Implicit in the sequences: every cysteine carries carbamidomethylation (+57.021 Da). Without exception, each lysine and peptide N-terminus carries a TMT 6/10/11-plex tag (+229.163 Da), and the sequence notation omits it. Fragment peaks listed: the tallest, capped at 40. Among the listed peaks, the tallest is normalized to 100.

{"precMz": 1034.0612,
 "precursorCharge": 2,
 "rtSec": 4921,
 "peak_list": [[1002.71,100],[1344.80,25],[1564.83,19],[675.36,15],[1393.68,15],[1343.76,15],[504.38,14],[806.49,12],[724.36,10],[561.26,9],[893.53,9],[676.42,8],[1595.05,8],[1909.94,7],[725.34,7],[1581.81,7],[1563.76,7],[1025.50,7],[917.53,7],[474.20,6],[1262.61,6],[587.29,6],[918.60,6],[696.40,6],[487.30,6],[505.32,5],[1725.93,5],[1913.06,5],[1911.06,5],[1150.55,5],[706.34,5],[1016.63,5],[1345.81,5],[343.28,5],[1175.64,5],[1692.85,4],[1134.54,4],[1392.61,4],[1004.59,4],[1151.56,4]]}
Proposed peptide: LMSYPLSEGQLDQK
How sure: high
Lower-ranked matches: -
Mods: only the fixed ones
Molecular formula: C86[13C]8H153N19[15N]2O28S
Matched intensity: 26%
Bond coverage: 6 of 13
Ions assigned: {"y2": 504.38, "y6": 917.53, "y10": 1343.76, "b1": 343.28, "b2": 474.20, "b3": 561.26, "b4": 724.36, "b8": 1150.55, "b12": 1563.76, "y2-NH3": 487.30, "b4-H2O": 706.34, "b7-NH3": 1004.59, "a4": 696.40, "y2 isotope": 505.32, "b8 isotope": 1151.56}

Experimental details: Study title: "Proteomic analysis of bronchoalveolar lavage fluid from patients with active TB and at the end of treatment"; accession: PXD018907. The analysed material came from Homo sapiens. The sample: material: bronchoalveolar lavage fluid supernatant; mixed groups: active TB pretreatment and end of treatment in one TMT set; extract: albumin and IgG depleted, C18 StageTip fractionated peptides; fraction: fraction 6. The protease used was trypsin. These are CID spectra acquired on Orbitrap Fusion Lumos. Low-resolution MS/MS; allow 0.5 m/z on fragment masses.